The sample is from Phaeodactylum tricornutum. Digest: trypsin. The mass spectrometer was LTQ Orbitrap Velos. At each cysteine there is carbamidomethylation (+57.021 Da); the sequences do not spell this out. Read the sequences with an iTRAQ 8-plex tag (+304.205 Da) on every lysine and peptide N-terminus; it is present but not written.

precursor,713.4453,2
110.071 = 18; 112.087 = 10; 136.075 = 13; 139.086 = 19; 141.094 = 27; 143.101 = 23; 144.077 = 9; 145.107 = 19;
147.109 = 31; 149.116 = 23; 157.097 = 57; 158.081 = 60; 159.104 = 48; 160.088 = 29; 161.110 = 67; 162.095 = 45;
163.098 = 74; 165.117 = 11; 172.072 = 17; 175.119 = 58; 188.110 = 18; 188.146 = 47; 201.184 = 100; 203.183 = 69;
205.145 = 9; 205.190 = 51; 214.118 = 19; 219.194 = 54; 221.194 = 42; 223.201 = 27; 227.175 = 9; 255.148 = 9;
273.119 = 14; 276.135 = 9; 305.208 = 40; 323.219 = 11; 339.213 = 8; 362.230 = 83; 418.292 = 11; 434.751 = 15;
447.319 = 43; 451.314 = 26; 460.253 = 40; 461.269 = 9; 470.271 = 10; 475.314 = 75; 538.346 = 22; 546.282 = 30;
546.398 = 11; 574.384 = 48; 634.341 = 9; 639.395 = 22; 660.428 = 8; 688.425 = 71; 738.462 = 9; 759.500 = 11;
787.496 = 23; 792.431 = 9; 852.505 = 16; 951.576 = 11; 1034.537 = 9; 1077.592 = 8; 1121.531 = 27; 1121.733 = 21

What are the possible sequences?
- GLVNVTSK | 0.99

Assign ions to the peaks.
- y1, 451.314
- y2, 538.346
- y3, 639.395
- y4, 738.462
- y5, 852.505
- y6, 951.576
- b1, 362.230
- b2, 475.314
- b3, 574.384
- b4, 688.425
- b5, 787.496
- a2, 447.319
- a4, 660.428
- a5, 759.500

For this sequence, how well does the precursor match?
Taking 713.4479 as the calculated m/z, the error equals -3.6 ppm.

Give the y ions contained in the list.
y1, y2, y3, y4, y5 and y6.